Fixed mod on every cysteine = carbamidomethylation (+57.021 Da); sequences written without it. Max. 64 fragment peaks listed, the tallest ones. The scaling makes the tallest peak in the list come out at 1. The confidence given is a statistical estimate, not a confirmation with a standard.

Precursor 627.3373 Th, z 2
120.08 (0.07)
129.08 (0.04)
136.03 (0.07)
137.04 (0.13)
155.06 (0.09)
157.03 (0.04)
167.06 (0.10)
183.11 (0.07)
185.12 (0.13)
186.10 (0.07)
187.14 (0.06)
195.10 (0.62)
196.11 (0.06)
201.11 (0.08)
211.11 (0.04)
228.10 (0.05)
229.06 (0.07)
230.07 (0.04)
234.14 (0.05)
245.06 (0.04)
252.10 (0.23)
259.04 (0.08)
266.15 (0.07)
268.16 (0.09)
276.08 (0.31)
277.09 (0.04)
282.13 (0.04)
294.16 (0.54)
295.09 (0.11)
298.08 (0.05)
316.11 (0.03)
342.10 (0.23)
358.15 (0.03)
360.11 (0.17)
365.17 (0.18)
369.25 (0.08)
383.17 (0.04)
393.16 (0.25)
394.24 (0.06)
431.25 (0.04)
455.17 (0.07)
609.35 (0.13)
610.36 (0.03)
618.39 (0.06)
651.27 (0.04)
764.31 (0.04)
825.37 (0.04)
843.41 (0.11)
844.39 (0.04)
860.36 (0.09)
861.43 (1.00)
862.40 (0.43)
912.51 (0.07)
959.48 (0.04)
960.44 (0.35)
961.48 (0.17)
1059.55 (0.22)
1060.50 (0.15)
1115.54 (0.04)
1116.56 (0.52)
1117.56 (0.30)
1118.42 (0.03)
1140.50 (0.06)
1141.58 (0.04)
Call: HGVVPLATYMR(+10)
Confidence: high
PTMs: a heavy SILAC label on R11
Theoretical neutral mass: 1252.6626 Da
Precursor mass error: -2.0 ppm
Intensity explained: 67%
Bond coverage: 8 of 10
Species: Homo sapiens
Precursor neutral mass: 1252.660 Da
Stretches of unproven order: A7-Y9
Interpreted peaks: 185.12 = y1; 316.11 = y2; 651.27 = y5; 764.31 = y6; 861.43 = y7; 431.25 = y7(2+); 960.44 = y8; 1059.55 = y9; 1116.56 = y10; 195.10 = b2; 294.16 = b3; 393.16 = b4; 298.08 = y2-H2O; 843.41 = y7-H2O; 276.08 = b3-H2O; 266.15 = a3; 365.17 = a4; 167.06 = a2 or y1-H2O; 618.39 = p-H2O(2+); 136.03 = Y immonium; 394.24 = b4 M+1; 862.40 = y7 M+1; 961.48 = y8 M+1; 1060.50 = y9 M+1; 1117.56 = y10 M+1

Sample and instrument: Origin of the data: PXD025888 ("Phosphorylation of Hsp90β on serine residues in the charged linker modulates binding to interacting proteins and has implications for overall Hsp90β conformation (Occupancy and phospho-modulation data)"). This one is from Homo sapiens. Mass spectrometer: Orbitrap Fusion. Low-resolution MS/MS; allow 0.5 m/z on fragment masses.